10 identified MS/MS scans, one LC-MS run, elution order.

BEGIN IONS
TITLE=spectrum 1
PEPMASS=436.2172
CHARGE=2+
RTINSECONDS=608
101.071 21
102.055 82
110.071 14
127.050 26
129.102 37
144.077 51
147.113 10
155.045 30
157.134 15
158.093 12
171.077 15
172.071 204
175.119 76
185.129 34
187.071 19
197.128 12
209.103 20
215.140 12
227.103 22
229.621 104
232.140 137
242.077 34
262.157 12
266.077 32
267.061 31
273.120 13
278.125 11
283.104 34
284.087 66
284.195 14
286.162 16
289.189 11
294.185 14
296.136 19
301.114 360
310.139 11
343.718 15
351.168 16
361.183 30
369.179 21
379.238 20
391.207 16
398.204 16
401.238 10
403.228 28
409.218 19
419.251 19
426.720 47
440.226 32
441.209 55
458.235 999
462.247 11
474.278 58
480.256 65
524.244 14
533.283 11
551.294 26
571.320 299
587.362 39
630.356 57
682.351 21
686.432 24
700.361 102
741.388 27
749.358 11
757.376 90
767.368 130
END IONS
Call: NGEIPEGR 99%
Precursor error: +0.3 ppm
Bond coverage: 7 of 7
Interpreted peaks: y1+ +R = 175.119, y2+ +G = 232.140, y3+ +E = 361.183, y4+ +P = 458.235, y4++ = 229.621, y5+ +I = 571.320, y5++ = 286.162, y6+ +E = 700.361, y7+ +G = 757.376, b2+ +NG = 172.071, b3+ +E = 301.114, y1-NH3+ = 158.093, y4-H2O+ = 440.226, y4-NH3+ = 441.209, y6-H2O+ = 682.351, b2-NH3+ = 155.045, b3-H2O+ = 283.104, b3-NH3+ = 284.087, a2+ = 144.077, a3+ = 273.120, int(GE) = 187.071, int(PE) = 227.103, imm E = 102.055
Likely also present: AHSIAAQGGINAAK/3 at m/z 436.91, with y1+ = 147.113, b2+ = 209.103, y3+ = 289.189, b3+ = 296.136, y4+ = 403.228, b4+ = 409.218, b5+ = 480.256, b6+ = 551.294, y7+ = 630.356

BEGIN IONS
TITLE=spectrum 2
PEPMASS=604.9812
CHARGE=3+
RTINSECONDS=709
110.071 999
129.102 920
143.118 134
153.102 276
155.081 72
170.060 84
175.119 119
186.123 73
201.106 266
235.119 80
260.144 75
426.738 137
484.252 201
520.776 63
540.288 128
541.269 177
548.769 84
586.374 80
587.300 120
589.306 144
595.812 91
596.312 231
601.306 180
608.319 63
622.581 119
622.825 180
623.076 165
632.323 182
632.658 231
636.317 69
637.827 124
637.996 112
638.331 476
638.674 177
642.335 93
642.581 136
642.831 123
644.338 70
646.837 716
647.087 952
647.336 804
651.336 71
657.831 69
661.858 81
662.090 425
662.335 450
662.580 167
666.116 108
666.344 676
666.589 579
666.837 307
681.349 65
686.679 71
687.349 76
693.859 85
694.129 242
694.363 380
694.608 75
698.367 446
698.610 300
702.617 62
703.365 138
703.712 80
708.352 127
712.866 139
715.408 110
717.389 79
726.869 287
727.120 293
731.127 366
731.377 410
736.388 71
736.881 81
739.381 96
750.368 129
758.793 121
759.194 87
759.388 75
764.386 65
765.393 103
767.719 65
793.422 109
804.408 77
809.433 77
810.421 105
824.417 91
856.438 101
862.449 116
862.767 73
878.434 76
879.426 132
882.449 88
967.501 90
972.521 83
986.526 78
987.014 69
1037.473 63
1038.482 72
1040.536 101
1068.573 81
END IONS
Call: MEKHTEVLQKDIGER 90%
Precursor error: +1.0 ppm
Bond coverage: 5 of 14
Interpreted peaks: y1+ +R = 175.119, y6+ = 717.389, y11++ = 644.338, y12++ +H = 712.866, b9++ = 548.769, b12++ +KDI = 726.869, y9-NH3++ = 520.776, imm H = 110.071

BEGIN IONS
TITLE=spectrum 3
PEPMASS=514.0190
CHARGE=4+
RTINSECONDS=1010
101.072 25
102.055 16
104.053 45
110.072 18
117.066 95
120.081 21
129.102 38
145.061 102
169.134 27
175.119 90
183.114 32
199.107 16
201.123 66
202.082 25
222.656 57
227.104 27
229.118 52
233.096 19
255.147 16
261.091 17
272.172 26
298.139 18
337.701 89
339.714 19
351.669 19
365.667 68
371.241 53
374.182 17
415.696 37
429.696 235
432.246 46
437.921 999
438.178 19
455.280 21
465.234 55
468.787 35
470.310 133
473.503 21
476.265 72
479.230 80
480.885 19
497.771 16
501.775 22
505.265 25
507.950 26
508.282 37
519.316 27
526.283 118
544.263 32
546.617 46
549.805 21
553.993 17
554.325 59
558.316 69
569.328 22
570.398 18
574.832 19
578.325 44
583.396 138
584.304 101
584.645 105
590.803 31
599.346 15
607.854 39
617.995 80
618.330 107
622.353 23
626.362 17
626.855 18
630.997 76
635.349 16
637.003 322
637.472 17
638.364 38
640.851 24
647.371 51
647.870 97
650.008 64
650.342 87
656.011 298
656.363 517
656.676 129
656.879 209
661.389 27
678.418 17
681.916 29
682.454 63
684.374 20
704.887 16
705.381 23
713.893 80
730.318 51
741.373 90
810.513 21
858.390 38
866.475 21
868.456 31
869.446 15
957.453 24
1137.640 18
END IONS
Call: SGGTIRPGFEGGQMPLHRR 99%
Precursor error: +1.6 ppm
Bond coverage: 10 of 18
Interpreted peaks: y1+ +R = 175.119, y5+ = 678.418, y5++ = 339.714, y8++ +GQM = 497.771, y9++ +G = 526.283, y10++ +E = 590.803, y13++ +PGF = 741.373, y14+++ +R = 546.617, y16+++ +TI = 617.995, y17+++ +G = 637.003, y18+++ +G = 656.011, b2+ +SG = 145.061, b3+ +G = 202.082, y5-NH3+ = 661.389, a2+ = 117.066, imm Q = 101.072, imm E = 102.055, imm M = 104.053, imm H = 110.072, imm F = 120.081, y16+++ M+1 = 618.330
Likely also present: SRYHGEQVLVVPR/3 at m/z 513.95, with y2+ = 272.172, y3+ = 371.241, y4+ = 470.310, b4+ = 544.263, y5+ = 583.396, y7+ = 810.513, b7+ = 858.390, b8+ = 957.453

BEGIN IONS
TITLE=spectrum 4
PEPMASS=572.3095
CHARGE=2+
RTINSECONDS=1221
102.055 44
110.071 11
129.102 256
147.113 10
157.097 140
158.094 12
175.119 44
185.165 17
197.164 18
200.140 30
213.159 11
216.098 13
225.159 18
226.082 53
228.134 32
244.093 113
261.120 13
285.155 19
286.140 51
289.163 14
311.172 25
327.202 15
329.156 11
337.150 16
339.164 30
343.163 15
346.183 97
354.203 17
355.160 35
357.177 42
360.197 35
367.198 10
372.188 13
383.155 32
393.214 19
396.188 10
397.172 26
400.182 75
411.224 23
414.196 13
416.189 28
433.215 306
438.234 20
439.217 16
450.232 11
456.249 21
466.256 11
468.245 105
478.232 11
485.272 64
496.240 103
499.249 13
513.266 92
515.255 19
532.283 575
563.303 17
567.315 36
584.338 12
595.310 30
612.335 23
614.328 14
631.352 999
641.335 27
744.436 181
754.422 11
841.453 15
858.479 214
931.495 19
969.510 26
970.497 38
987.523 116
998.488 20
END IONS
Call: GVENIVVSGGGR 99%
Precursor error: +0.1 ppm
Bond coverage: 9 of 11
Interpreted peaks: y1+ +R = 175.119, y3+ +GG = 289.163, y4+ +G = 346.183, y5+ +S = 433.215, y6+ +V = 532.283, y7+ +V = 631.352, y8+ +I = 744.436, y9+ +N = 858.479, y10+ +E = 987.523, b2+ +GV = 157.097, b3+ +E = 286.140, b4+ +N = 400.182, b5+ +I = 513.266, b6+ +V = 612.335, y1-NH3+ = 158.094, y4-NH3+ = 329.156, y5-NH3+ = 416.189, y6-NH3+ = 515.255, y7-NH3+ = 614.328, y9-NH3+ = 841.453, y10-NH3+ = 970.497, b4-NH3+ = 383.155, b5-NH3+ = 496.240, b6-NH3+ = 595.310, a2+ = 129.102, a4+ = 372.188, a5+ = 485.272, a6+ = 584.338, precursor-H2O++ = 563.303, int(IV-CO) = 185.165, int(NI-CO) = 200.140, int(IV) = 213.159, int(EN-CO) = 216.098, int(EN-H2O) = 226.082, int(NI) = 228.134, int(EN) = 244.093, int(NIV) = 327.202, int(ENI-H2O) = 339.164, int(VEN) = 343.163, int(ENI) = 357.177, imm E = 102.055

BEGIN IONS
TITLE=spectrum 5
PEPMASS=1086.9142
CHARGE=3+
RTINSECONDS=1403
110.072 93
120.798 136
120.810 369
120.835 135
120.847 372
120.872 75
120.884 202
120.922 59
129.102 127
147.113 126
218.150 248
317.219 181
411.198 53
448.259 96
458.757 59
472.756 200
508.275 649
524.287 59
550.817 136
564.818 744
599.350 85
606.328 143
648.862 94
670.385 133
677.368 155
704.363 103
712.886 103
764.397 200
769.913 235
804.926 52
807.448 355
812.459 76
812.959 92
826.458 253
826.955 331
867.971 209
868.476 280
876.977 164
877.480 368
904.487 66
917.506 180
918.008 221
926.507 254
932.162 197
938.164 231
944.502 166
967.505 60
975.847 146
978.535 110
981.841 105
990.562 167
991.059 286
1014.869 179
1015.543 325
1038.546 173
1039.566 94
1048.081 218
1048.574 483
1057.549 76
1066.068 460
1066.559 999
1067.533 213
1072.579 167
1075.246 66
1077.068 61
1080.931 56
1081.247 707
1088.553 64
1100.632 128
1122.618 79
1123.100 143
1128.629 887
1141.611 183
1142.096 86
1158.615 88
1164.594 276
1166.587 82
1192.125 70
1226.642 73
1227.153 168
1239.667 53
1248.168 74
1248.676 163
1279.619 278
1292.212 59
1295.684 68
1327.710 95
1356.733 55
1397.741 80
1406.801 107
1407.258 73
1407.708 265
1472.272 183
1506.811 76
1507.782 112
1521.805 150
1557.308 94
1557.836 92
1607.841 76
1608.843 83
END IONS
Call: TREVLAHHAIPAGANLTVKDGETISAGTMVAK 99%
Precursor error: +0.5 ppm
Bond coverage: 23 of 31
Interpreted peaks: y1+ +K = 147.113, y2+ +A = 218.150, y3+ +V = 317.219, y4+ +M = 448.259, y6+ +GT = 606.328, y7+ +A = 677.368, y8+ +S = 764.397, y9+ +I = 877.480, y10+ +T = 978.535, y12+ +GE = 1164.594, y13+ +D = 1279.619, y14+ +K = 1407.708, y14++ = 704.363, y16+ +TV = 1607.841, y22++ = 1066.068, y25++ +HAI = 1226.642, b5+ = 599.350, b6+ +A = 670.385, b7+ +H = 807.448, b8+ +H = 944.502, b8++ = 472.756, b9+ +A = 1015.543, b9++ = 508.275, b10+ +I = 1128.629, b10++ = 564.818, b12++ +PA = 648.862, b14++ +GA = 712.886, b15++ +N = 769.913, b16++ +L = 826.458, b17++ +T = 876.977, b18++ +V = 926.507, b19++ +K = 990.562, b20++ +D = 1048.081, b24++ = 1248.168, y1-H2O+ = 129.102, y22-NH3++ = 1057.549, b15-NH3+ = 1521.805, b17-H2O++ = 867.971, b17-NH3++ = 868.476, b18-H2O++ = 917.506, b18-NH3++ = 918.008, b20-NH3++ = 1039.566, b24-NH3++ = 1239.667, b28-NH3++ = 1397.741, a10+ = 1100.632, precursor-NH3+++ = 1081.247, int(PAGAN) = 411.198, int(PAGANL) = 524.287, imm H = 110.072, b16++ M+1 = 826.955, b19++ M+1 = 991.059, b20++ M+1 = 1048.574, y25++ M+1 = 1227.153, b24++ M+1 = 1248.676, y16+ M+1 = 1608.843

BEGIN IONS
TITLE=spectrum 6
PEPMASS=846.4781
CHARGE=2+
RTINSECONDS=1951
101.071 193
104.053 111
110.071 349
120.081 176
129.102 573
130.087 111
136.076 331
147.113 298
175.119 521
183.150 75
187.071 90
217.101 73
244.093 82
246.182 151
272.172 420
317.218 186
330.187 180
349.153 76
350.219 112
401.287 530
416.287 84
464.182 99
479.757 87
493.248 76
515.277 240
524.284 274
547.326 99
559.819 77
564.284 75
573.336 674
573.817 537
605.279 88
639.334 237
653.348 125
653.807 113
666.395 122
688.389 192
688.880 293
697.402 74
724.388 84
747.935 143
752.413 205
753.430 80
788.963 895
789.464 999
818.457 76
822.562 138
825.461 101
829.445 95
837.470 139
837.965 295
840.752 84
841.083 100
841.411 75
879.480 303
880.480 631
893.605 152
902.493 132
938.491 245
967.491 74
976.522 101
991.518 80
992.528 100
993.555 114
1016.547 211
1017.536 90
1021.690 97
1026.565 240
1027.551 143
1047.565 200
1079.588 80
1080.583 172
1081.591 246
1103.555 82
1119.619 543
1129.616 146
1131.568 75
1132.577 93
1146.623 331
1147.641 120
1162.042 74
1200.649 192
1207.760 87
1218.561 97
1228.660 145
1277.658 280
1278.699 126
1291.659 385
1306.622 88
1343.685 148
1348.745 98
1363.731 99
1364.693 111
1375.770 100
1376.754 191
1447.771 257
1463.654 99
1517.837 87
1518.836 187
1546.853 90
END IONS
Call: DALPLRPLQDGDLIR 90%
Precursor error: +3.0 ppm
Bond coverage: 6 of 14
Interpreted peaks: y1+ +R = 175.119, y3+ +LI = 401.287, y5+ +GD = 573.336, y9+ = 1026.565, y14++ = 788.963, b2+ +DA = 187.071, b6+ = 666.395, b10+ = 1119.619, b12+ +GD = 1291.659, b14+ +LI = 1517.837, y12-NH3+ = 1375.770, y12-NH3++ = 688.389, precursor-H2O++ = 837.470, precursor-NH3++ = 837.965, imm Q = 101.071, y14++ M+1 = 789.464

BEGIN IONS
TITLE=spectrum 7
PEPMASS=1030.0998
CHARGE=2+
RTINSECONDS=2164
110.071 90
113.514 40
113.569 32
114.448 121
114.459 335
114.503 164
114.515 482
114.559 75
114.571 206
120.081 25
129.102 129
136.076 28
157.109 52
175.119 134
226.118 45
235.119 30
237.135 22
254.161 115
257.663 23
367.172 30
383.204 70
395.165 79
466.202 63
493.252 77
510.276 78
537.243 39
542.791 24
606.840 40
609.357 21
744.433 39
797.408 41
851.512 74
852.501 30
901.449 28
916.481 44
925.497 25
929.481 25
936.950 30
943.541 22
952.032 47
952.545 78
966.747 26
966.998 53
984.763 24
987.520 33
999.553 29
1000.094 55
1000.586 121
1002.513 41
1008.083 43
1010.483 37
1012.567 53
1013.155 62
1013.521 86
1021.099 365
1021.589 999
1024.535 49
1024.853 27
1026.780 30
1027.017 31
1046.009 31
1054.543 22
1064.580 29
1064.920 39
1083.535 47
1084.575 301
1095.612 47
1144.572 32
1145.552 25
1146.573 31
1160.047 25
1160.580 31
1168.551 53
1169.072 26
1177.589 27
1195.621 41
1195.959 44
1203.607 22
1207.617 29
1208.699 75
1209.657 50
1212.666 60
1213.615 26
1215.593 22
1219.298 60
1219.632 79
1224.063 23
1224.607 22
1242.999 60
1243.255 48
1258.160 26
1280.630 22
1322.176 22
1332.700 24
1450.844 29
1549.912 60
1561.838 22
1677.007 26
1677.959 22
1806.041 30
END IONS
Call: RPELLLELAVKGMVPHTR 99%
Precursor error: +3.8 ppm
Bond coverage: 10 of 17
Interpreted peaks: y1+ +R = 175.119, y4+ +PHT = 510.276, y5+ +V = 609.357, y7+ +GM = 797.408, y8+ +K = 925.497, y10+ +AV = 1095.612, y11+ +L = 1208.699, y15+ = 1677.007, y16+ +E = 1806.041, y17++ +P = 952.032, b2+ +RP = 254.161, b3+ +E = 383.204, b7+ = 851.512, b13+ = 1450.844, b14+ +V = 1549.912, y1-H2O+ = 157.109, y4-NH3+ = 493.252, y17-NH3++ = 943.541, b2-NH3+ = 237.135, precursor-H2O++ = 1021.099, precursor-NH3++ = 1021.589, imm H = 110.071
Likely also present: DAAHAAFMDKMVRDELAFAGNGKIYSVKPAGDTLAVANR/4 at m/z 1031.02, with b4+ = 395.165, b5+ = 466.202, b6+ = 537.243, y7+ = 744.433, y9+ = 916.481, y10+ = 987.520, y11+ = 1084.575, y12+ = 1212.666, y15+ = 1561.838

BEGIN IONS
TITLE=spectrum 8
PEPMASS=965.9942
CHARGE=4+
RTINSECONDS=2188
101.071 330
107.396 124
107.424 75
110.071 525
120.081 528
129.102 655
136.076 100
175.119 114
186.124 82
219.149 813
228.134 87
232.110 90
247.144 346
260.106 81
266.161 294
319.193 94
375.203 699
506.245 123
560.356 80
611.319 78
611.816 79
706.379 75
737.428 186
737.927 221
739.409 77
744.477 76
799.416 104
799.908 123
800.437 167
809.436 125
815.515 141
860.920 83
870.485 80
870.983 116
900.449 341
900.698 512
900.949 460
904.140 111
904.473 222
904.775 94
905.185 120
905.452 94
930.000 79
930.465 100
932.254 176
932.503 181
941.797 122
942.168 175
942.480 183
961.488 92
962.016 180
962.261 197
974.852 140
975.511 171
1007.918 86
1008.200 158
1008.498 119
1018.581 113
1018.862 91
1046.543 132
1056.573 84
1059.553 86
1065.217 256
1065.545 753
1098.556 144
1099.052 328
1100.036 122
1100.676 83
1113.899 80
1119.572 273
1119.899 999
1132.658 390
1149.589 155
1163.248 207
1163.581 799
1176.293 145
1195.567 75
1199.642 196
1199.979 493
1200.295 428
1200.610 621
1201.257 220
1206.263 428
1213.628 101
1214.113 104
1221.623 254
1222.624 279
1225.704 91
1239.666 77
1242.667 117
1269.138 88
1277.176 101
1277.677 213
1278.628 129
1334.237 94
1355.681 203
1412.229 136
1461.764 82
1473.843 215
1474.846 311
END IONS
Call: FVQMYGDVVLGVQKTPDEDHEPFETAIAAIKKER 90%
Precursor error: +0.6 ppm
Bond coverage: 12 of 33
Interpreted peaks: y1+ +R = 175.119, y4+ +KKE = 560.356, y6+ +AI = 744.477, y7+ +A = 815.515, y10+ +TAI = 1100.676, y13+ +PFE = 1473.843, y13++ = 737.428, y15++ +HE = 870.485, y19++ = 1098.556, y22++ +QKT = 1277.176, b2+ +FV = 247.144, b3+ +Q = 375.203, b4+ +M = 506.245, b17-H2O++ = 930.465, a2+ = 219.149, precursor-H2O++++ = 961.488, imm Q = 101.071, imm H = 110.071, imm F = 120.081, imm Y = 136.076, y13++ M+1 = 737.927, y15++ M+1 = 870.983, y19++ M+1 = 1099.052, y22++ M+1 = 1277.677, y13+ M+1 = 1474.846

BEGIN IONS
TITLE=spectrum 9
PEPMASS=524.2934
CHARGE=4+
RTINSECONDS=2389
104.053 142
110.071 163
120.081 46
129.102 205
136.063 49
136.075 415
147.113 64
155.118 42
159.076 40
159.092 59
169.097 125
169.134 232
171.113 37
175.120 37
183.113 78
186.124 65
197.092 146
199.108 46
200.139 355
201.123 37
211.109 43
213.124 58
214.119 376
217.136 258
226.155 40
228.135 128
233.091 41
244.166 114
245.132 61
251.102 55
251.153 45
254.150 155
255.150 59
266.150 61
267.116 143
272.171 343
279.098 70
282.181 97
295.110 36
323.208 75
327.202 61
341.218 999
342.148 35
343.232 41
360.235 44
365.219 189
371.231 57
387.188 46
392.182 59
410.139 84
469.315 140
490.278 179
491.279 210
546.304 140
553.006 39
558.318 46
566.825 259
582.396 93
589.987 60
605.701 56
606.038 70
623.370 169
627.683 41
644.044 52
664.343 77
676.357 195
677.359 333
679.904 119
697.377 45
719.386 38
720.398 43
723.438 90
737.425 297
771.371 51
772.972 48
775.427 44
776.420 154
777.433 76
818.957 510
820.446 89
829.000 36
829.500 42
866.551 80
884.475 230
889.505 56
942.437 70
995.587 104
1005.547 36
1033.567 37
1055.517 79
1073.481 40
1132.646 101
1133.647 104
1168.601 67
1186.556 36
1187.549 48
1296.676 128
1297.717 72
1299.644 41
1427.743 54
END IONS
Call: VNLMYDILHEGNIIKPPK 99%
Precursor error: +4.8 ppm
Bond coverage: 14 of 17
Interpreted peaks: y1+ +K = 147.113, y2+ +P = 244.166, y3+ +P = 341.218, y3++ = 171.113, y4+ +K = 469.315, y5+ +I = 582.396, y8+ +GNI = 866.551, y9+ +E = 995.587, y10+ +H = 1132.646, y10++ = 566.825, y11++ +L = 623.370, y12++ +I = 679.904, y13++ +D = 737.425, y14++ +Y = 818.957, y14+++ = 546.304, y15++ +M = 884.475, y15+++ = 589.987, y16+++ +L = 627.683, b2+ +VN = 214.119, b3+ +L = 327.202, y1-H2O+ = 129.102, y2-H2O+ = 226.155, y3-H2O+ = 323.208, y10-NH3++ = 558.318, b2-NH3+ = 197.092, a2+ = 186.124, int(NL-CO) = 200.139, int(LM-CO) = 217.136, int(NL) = 228.135, int(LM) = 245.132, int(YD-CO) = 251.102, int(LH) = 251.153, int(MY-CO) = 267.116, int(YD) = 279.098, int(MY) = 295.110, int(YDI) = 392.182, int(MYD) = 410.139, imm M = 104.053, imm H = 110.071, imm Y = 136.075, y10+ M+1 = 1133.647

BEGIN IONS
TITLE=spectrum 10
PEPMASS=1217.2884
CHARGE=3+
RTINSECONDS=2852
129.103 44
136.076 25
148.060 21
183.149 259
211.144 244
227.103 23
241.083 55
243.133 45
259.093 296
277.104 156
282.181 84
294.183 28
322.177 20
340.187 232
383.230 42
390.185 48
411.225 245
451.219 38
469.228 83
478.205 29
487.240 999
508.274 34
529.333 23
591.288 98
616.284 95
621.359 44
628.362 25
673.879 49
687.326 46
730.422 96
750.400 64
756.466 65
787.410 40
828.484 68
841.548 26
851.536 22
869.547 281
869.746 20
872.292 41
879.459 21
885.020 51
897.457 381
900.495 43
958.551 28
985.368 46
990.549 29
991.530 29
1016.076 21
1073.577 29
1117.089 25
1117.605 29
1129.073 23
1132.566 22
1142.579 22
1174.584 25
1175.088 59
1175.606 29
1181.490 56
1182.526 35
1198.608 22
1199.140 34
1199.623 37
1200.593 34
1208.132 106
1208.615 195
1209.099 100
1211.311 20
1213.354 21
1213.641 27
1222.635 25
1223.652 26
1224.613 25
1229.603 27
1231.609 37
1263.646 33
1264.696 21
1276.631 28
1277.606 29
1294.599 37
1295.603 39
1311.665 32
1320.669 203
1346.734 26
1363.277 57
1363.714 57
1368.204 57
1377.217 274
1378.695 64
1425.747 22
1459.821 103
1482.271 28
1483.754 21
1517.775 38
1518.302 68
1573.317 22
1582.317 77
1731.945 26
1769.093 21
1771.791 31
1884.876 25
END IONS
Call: KISSINLIPEHNIPVIFDDSYEDIPLAEPIEE 99%
Precursor error: -0.5 ppm
Bond coverage: 21 of 31
Interpreted peaks: y1+ +E = 148.060, y2+ +E = 277.104, y3+ +I = 390.185, y4+ +P = 487.240, y5+ +E = 616.284, y6+ +A = 687.326, y8+ +PL = 897.457, b5+ = 529.333, b7+ +NL = 756.466, b8+ +I = 869.547, b12+ = 1346.734, b12++ = 673.879, b13+ +I = 1459.821, b13++ = 730.422, b15++ +PV = 828.484, b16++ +I = 885.020, b17++ +F = 958.551, b18++ +D = 1016.076, b19++ +D = 1073.577, b20++ +S = 1117.089, b21++ +Y = 1198.608, b23++ +ED = 1320.669, b24++ +I = 1377.217, b25++ +P = 1425.747, b26++ +L = 1482.271, b27++ +A = 1517.775, b28++ +E = 1582.317, y2-H2O+ = 259.093, y4-H2O+ = 469.228, y8-H2O+ = 879.459, b8-H2O+ = 851.536, b23-H2O++ = 1311.665, b24-H2O++ = 1368.204, b28-H2O++ = 1573.317, a8+ = 841.548, int(IP-CO) = 183.149, int(IP) = 211.144, int(PE) = 227.103, int(IE) = 243.133, int(PLA) = 282.181, int(IPE-H2O) = 322.177, int(IPE) = 340.187, int(PLAE) = 411.225, int(PEHN) = 478.205, int(PLAEP) = 508.274, int(PEHNI) = 591.288, int(PLAEPI) = 621.359, imm Y = 136.076

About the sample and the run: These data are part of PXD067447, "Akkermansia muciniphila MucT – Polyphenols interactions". Biological source: Akkermansia muciniphila ATCC BAA-835. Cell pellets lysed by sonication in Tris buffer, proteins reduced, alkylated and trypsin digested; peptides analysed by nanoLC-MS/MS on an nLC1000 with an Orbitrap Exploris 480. Sample conditions: strain: MucT (ATCC BAA-835); material: cells; medium: basal medium; treatment: vehicle control; time: 12 h. Digestion enzyme: trypsin. Tandem mass spectra were obtained on Orbitrap Exploris 480 by means of HCD fragmentation.